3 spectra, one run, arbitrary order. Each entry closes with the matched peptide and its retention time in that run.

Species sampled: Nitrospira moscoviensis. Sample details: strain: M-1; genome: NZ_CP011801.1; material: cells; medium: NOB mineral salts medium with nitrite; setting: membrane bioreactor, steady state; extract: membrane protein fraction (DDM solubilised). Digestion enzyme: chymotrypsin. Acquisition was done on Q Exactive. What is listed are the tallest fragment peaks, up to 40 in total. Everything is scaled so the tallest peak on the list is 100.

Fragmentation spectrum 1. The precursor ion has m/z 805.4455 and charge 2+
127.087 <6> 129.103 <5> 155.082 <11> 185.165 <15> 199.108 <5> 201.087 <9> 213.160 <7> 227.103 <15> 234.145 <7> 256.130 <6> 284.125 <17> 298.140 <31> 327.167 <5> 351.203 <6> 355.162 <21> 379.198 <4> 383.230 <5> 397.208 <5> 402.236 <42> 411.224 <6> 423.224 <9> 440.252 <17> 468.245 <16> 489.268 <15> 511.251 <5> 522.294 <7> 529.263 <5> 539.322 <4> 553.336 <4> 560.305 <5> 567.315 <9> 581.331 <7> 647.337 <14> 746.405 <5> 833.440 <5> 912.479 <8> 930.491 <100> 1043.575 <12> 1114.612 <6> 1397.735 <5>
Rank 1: VLGPEALPSVSASPASK
Confidence in the match: 0.99
Alternative assignments: none in contention
Fragment assignments: int(GP-28) 127.087 | y(1)-18 129.103 | int(GP) 155.082 | a(2) 185.165 | int(PE-28) 199.108 | int(EA) 201.087 | b(2) 213.160 | int(PE) 227.103 | y(2) 234.145 | int(ASP) 256.130 | int(GPE) 284.125 | int(PEA) 298.140 | int(ASPA) 327.167 | int(GPEA) 355.162 | int(LGPE) 397.208 | y(4) 402.236 | int(PEAL) 411.224 | y(5) 489.268 | y(11)^2 522.294 | int(PSVSAS) 529.263 | a(6) 539.322 | y(6) 560.305 | b(6) 567.315 | y(7) 647.337 | y(8) 746.405 | y(9) 833.440 | y(10)-18 912.479 | y(10) 930.491 | y(11) 1043.575 | y(12) 1114.612 | y(15) 1397.735
RT: 23.5 min

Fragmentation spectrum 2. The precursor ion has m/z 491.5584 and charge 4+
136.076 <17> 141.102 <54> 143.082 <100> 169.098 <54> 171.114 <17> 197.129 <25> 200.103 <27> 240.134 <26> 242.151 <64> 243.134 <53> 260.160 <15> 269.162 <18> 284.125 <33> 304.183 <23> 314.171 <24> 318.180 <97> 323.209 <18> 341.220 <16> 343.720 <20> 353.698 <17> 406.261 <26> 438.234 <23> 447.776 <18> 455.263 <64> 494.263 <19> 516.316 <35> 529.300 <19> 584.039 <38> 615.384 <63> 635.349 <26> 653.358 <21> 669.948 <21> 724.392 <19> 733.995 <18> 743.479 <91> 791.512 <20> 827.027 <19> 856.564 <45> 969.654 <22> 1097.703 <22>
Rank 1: AAAPADKKIQIIKVVREL
Confidence in the match: 0.99
Alternative assignments: none in contention
Fragment assignments: int(AP-28) 141.102 | b(2) 143.082 | int(AP) 169.098 | int(AAP) 240.134 | int(IQ) 242.151 | y(2)-18 243.134 | int(PAD) 284.125 | y(4) 516.316 | y(15)^3 584.039 | y(5) 615.384 | y(11)^2 669.948 | y(12)^2 733.995 | y(6) 743.479 | y(13)^2 791.512 | y(14)^2 827.027 | y(7) 856.564 | y(8) 969.654 | y(9) 1097.703
RT: 22.5 min

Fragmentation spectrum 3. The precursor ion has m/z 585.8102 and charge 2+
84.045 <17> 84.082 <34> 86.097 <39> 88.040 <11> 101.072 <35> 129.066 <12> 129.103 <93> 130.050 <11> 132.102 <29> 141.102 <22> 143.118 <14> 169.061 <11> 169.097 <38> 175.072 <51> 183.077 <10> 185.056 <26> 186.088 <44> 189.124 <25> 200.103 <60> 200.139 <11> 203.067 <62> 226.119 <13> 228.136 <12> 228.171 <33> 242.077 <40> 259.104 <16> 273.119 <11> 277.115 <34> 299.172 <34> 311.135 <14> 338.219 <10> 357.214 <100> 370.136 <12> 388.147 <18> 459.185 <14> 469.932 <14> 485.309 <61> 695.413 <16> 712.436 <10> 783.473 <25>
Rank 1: DSGQAQVKPAGL
Confidence in the match: 0.99
Alternative assignments: none in contention
Fragment assignments: imm. Q-17 84.045 | imm. K-17 84.082 | imm. L/I 86.097 | a(1) 88.040 | imm. Q 101.072 | int(AG) 129.066 | y(1) 132.102 | int(PA-28) 141.102 | int(PA) 169.097 | a(2) 175.072 | b(2)-18 185.056 | int(GQ) 186.088 | y(2) 189.124 | int(QA) 200.103 | int(QV-28) 200.139 | b(2) 203.067 | int(PAG) 226.119 | int(QV) 228.136 | int(VK) 228.171 | b(3)-18 242.077 | int(SGQ) 273.119 | int(AQV) 299.172 | y(4) 357.214 | b(4)-18 370.136 | b(4) 388.147 | b(5) 459.185 | y(5) 485.309 | y(7)-17 695.413 | y(7) 712.436 | y(8) 783.473
RT: 14.5 min